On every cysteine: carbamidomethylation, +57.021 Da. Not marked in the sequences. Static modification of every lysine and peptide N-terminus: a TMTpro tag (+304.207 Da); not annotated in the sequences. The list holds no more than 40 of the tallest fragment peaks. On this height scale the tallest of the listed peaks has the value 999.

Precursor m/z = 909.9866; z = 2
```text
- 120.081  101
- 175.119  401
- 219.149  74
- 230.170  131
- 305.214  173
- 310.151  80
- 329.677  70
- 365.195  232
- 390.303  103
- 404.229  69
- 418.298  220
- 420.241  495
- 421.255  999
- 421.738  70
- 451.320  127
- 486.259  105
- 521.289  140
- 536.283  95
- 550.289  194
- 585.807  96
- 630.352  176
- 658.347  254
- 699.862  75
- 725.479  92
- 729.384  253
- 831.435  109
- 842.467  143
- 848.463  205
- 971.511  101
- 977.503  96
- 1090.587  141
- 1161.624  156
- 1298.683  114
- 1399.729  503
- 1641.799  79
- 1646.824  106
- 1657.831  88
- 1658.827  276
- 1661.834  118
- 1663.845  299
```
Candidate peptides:
* DTHALEQALDFVR, 99%
Formula: C74[13C]7H128N20[15N]2O25
Monoisotopic mass: 1817.9597 Da
Explained intensity: 72%
Bond coverage: 11 of 12
Species: Rattus norvegicus
Assigned peaks:
175.119 y1
421.255 y3
536.283 y4
848.463 y7
977.503 y8
1090.587 y9
1161.624 y10
1298.683 y11
1399.729 y12
420.241 b1
521.289 b2
658.347 b3
729.384 b4
842.467 b5
971.511 b6
486.259 b6²⁺
550.289 b7²⁺
585.807 b8²⁺
699.862 b10²⁺
404.229 y3-NH3
831.435 y7-NH3
630.352 a3
310.151 int THA
120.081 imm. F
305.214 cleaved tag

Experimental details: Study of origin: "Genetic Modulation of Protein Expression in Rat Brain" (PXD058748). The analysed material came from Rattus norvegicus. Recorded for this sample: material: whole brain. Cleavage enzyme: trypsin. Instrument used: Orbitrap Fusion. Fragmentation used: HCD.